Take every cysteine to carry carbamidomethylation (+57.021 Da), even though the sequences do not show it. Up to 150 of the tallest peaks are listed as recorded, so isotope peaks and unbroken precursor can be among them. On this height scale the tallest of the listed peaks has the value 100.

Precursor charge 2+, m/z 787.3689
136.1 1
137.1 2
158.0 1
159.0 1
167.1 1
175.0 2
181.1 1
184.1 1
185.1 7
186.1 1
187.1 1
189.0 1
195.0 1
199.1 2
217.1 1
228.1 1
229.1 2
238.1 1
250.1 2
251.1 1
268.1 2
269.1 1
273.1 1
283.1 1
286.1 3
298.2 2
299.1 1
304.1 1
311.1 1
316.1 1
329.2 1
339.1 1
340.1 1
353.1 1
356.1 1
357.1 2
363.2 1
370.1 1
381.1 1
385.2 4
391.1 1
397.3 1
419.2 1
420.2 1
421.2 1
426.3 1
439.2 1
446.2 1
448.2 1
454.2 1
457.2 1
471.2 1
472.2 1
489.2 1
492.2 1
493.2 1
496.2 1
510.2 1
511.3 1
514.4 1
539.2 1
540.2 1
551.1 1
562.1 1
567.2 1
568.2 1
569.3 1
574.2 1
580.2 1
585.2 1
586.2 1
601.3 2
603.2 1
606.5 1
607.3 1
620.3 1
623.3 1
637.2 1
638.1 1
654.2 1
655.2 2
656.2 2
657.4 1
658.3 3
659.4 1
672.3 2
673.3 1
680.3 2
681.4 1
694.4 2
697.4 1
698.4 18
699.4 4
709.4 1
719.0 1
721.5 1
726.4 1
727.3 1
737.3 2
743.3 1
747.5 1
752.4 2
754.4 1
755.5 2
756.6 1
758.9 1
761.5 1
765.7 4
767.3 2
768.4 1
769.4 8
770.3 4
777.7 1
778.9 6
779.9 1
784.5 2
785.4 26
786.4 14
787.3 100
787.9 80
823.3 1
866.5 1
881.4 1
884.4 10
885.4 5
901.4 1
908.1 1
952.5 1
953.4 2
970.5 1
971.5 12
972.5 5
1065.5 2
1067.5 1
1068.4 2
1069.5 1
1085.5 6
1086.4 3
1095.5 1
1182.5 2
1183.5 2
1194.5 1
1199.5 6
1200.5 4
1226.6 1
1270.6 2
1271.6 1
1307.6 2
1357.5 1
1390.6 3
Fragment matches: 185.1 y1 +R[Label:13C(6)15N(4)]; 298.2 y2 +L; 385.2 y3 +S; 514.4 y4 +E; 601.3 y5 +S; 698.4 y6 +P; 884.4 y8 +VS; 971.5 y9 +S; 1085.5 y10 +N; 1199.5 y11 +N; 1270.6 y12 +A; 217.1 b2 +ES; 304.1 b3 +S; 489.2 b5 +AN; 603.2 b6 +N; 167.1 y1-H2O; 496.2 y4-H2O; 680.3 y6-H2O; 767.3 y7-H2O; 866.5 y8-H2O; 953.4 y9-H2O; 1067.5 y10-H2O; 1068.4 y10-NH3; 1182.5 y11-NH3; 199.1 b2-H2O; 286.1 b3-H2O; 357.1 b4-H2O; 471.2 b5-H2O; 585.2 b6-H2O; 586.2 b6-NH3; 672.3 b7-H2O; 189.0 a2; 699.4 y6 13C; 885.4 y8 13C; 972.5 y9 13C; 1069.5 y10-NH3 13C; 1086.4 y10 13C; 1183.5 y11-NH3 13C; 1200.5 y11 13C; 1271.6 y12 13C
Putative IDs:
1) ESSANNSVSPSESLR[Label:13C(6)15N(4)]	0.99
Modified residues: a heavy SILAC label on R15
Precursor mass error: -1.4 ppm
Share of listed intensity explained: 26%
Backbone bonds with an ion: 12 of 14
Source protein: Transducin-like enhancer protein 3 (TLE3, Q04726)
Order not shown by the fragments: E1-S2, V8-S9

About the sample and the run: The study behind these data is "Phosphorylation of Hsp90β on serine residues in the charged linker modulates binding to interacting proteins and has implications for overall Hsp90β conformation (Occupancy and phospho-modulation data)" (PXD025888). Sample organism: Homo sapiens. Run on Orbitrap Fusion. The fragment scans are low resolution (about ±0.5 m/z).